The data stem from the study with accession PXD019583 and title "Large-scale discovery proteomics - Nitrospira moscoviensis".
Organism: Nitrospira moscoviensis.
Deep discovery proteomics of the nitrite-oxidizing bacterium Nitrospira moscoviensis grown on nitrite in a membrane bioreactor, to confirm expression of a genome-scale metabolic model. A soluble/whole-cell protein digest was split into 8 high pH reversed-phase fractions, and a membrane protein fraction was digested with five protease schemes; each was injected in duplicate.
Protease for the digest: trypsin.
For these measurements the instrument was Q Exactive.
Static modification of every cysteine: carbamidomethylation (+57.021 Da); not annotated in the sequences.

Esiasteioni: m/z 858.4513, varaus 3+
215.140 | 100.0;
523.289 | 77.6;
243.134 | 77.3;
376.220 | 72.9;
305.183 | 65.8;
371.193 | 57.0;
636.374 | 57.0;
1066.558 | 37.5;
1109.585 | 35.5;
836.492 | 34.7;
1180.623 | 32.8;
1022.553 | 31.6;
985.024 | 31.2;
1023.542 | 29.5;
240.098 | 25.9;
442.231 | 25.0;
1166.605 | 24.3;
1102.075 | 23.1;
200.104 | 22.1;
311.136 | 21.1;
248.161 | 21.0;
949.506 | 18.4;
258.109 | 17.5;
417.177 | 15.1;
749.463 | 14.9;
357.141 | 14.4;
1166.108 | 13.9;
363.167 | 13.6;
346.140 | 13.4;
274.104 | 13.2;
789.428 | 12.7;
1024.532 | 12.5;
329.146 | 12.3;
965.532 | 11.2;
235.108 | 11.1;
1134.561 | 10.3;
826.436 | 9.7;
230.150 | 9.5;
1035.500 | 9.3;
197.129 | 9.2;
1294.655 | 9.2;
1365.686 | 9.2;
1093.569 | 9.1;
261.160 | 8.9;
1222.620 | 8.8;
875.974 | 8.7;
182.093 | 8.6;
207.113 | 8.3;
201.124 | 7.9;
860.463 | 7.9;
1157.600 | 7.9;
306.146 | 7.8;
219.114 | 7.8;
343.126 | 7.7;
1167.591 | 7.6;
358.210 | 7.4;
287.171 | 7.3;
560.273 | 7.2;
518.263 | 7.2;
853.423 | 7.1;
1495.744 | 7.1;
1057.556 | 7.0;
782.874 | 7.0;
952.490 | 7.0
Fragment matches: 248.161 (y2 +TK), 305.183 (y3 +G), 376.220 (y4 +A), 523.289 (y5 +F), 636.374 (y6 +L), 749.463 (y7 +I), 836.492 (y8 +S), 965.532 (y9 +E), 1022.553 (y10 +G), 1109.585 (y11 +S), 1180.623 (y12 +A), 826.436 (y16 2+), 875.974 (y17 2+ +V), 949.506 (y18 2+ +F), 985.024 (y19 2+ +A), 1066.558 (y20 2+ +Y), 1102.075 (y21 2+ +A), 1166.108 (y22 2+ +Q), 243.134 (b2 +LE), 371.193 (b3 +Q), 442.231 (b4 +A), 1294.655 (b11), 230.150 (y2-H2O), 287.171 (y3-H2O), 358.210 (y4-H2O), 1057.556 (y20-H2O 2+), 1093.569 (y21-NH3 2+), 1157.600 (y22-NH3 2+), 215.140 (a2), 200.104 (internal-QA), 201.124 (internal-TV), 207.113 (internal-AY-CO), 219.114 (internal-AF), 235.108 (internal-AY), 240.098 (internal-EQ-H2O), 258.109 (internal-EQ), 261.160 (internal-LF), 274.104 (internal-SGE), 306.146 (internal-AYA), 311.136 (internal-EQA-H2O), 329.146 (internal-EQA), 363.167 (internal-QAY), 1166.605 (y22 2+ 13C)
Peptide matches:
- LEQAYAFVRDTVASGESILFAGTK (0.99)
PTMs: none | Monoisotopic mass: 2572.3173 Da | Error: +5.7 ppm | Intensity explained: 84% | Bonds covered: 19 of 23 | From protein: Small ribosomal subunit protein uS2 (rpsB, A0A0K2GB56) | Taxon: Nitrospira moscoviensis | Precursor neutral mass: 2572.332 Da